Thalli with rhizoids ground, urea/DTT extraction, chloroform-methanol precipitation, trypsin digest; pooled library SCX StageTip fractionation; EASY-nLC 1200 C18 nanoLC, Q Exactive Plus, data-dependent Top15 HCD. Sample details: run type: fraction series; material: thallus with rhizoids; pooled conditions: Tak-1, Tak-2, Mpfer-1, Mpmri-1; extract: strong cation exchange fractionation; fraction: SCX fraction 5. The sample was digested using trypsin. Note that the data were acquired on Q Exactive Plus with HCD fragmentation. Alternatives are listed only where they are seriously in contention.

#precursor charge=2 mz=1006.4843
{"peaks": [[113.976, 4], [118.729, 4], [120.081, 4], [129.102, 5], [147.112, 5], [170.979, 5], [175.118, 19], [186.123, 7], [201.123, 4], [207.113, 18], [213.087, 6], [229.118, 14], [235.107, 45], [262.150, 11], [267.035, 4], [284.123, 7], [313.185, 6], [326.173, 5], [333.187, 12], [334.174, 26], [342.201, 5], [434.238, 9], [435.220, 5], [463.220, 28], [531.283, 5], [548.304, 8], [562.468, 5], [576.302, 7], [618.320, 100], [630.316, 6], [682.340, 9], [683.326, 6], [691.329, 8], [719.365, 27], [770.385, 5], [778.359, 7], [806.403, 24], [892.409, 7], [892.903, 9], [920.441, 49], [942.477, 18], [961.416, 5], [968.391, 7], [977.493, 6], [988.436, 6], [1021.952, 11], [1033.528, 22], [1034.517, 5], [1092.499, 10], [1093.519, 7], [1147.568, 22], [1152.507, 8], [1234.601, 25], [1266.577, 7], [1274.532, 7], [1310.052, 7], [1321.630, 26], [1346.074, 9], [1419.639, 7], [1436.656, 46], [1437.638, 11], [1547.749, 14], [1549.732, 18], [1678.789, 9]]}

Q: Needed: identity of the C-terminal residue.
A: Arginine (R).

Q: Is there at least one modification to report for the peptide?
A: Nope.

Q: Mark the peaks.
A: 175.12 y1 +R, 262.15 y2 +S, 333.19 y3 +A, 434.24 y4 +T, 618.32 y6 +PS, 719.37 y7 +T, 806.40 y8 +S, 920.44 y9 +N, 1033.53 y10 +I, 1147.57 y11 +N, 1234.60 y12 +S, 1321.63 y13 +S, 1436.66 y14 +D, 1549.73 y15 +L, 1678.79 y16 +E, 235.11 b2 +SF, 334.17 b3 +V, 463.22 b4 +E, 576.30 b5 +L, 691.33 b6 +D, 778.36 b7 +S, 1419.64 y14-17, 961.42 b9-18, 207.11 a2, 435.22 a4, 548.30 a5, 201.12 internal-VE-28, 229.12 internal-VE, 342.20 internal-VEL, 120.08 Imm-F

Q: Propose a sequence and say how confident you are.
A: SFVELDSSNINSTPSTASR (99%)

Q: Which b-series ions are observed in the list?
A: b2, b3, b4, b5, b6 and b7.